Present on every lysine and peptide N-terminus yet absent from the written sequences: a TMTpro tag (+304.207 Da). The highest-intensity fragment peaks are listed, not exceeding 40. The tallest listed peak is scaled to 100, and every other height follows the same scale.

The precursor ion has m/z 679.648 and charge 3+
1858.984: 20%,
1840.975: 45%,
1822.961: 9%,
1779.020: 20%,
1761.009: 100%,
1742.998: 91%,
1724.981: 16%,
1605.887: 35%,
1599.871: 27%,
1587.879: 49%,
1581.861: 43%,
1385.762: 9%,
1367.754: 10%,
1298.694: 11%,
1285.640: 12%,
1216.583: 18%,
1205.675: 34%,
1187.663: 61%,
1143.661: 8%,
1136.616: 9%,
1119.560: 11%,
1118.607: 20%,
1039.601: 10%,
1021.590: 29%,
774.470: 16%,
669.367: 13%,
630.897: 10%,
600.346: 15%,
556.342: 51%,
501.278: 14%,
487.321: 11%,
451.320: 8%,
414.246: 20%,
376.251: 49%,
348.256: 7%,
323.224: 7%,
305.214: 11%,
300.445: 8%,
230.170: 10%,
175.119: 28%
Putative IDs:
* APT(+79.97)PS(+79.97)PVRS(+79.97)VSPAAR (confidence 98%)
Explained intensity: 27%
Taxon: Homo sapiens
Neutral mass: 2035.922 Da
Assigned peaks:
1858.984: 20% unknown,
1840.975: 45% unknown,
1822.961: 9% unknown,
1779.020: 20% unknown,
1761.009: 100% unknown,
1742.998: 91% unknown,
1724.981: 16% unknown,
1605.887: 35% unknown,
1599.871: 27% unknown,
1587.879: 49% unknown,
1581.861: 43% unknown,
1385.762: 9% unknown,
1367.754: 10% unknown,
1298.694: 11% unknown,
1285.640: 12% y12-H3PO4,
1216.583: 18% unknown,
1205.675: 34% unknown,
1187.663: 61% unknown,
1143.661: 8% unknown,
1136.616: 9% unknown,
1119.560: 11% y10,
1118.607: 20% unknown,
1039.601: 10% unknown,
1021.590: 29% y10-H3PO4,
774.470: 16% unknown,
669.367: 13% y7-H3PO4,
630.897: 10% unknown,
600.346: 15% y6,
556.342: 51% b3-H3PO4,
501.278: 14% y5,
487.321: 11% unknown,
451.320: 8% unknown,
414.246: 20% y4,
376.251: 49% b1,
348.256: 7% a1,
323.224: 7% unknown,
305.214: 11% cleaved tag,
300.445: 8% unknown,
230.170: 10% unknown,
175.119: 28% y1

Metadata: The analysed material came from Homo sapiens. Recorded for this sample: material: left ventricular myocardium. Proteolysis: trypsin. The mass spectrometer used for acquisition was Q Exactive HF-X. Charge deconvolution was applied to those fragments whose charge was readable.